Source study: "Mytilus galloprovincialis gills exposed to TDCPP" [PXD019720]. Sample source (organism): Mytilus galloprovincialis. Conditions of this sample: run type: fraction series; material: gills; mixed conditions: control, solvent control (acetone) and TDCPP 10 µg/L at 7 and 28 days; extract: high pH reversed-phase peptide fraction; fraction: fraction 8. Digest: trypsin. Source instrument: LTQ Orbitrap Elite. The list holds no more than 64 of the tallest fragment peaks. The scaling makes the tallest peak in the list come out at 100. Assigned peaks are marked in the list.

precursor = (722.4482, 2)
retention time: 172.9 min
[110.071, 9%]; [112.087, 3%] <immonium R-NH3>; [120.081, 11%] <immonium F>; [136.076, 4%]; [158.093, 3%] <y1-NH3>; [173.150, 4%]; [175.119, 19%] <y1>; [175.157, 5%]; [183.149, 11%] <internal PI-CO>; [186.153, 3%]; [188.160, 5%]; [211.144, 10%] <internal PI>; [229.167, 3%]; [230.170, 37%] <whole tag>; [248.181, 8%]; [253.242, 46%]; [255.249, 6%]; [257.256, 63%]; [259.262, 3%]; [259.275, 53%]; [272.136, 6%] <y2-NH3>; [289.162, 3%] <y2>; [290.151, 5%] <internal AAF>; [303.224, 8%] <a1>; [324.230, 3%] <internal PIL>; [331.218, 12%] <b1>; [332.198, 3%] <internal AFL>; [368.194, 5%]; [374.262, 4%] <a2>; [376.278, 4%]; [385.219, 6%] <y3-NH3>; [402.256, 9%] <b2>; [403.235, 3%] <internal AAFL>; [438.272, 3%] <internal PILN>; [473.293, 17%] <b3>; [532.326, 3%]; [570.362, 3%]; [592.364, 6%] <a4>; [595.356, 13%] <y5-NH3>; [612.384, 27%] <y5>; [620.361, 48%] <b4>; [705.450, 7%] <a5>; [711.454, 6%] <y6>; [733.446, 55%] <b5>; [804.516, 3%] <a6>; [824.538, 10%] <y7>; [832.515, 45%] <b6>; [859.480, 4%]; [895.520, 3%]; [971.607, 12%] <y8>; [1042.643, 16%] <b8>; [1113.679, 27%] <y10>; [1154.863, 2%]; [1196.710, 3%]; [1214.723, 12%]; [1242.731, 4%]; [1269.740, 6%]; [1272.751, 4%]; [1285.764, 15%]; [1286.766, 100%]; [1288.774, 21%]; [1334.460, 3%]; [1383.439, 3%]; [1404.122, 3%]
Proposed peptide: (tmt)-TAAFLVPILNR [0.99]
Modifications: a TMT 6/10/11-plex tag on the N-terminus
Elemental formula: C65[13C]4H115N16[15N]O16
Calculated monoisotopic mass: 1442.8812 Da
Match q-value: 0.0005
Protein match: RNA helicase (MGAL_10B055358, A0A8B6C6W9)
Position in protein: 399-409
Taxon: Mytilus galloprovincialis
Measured neutral mass: 1442.882 Da
Residues whose order the peaks leave open: P7-I8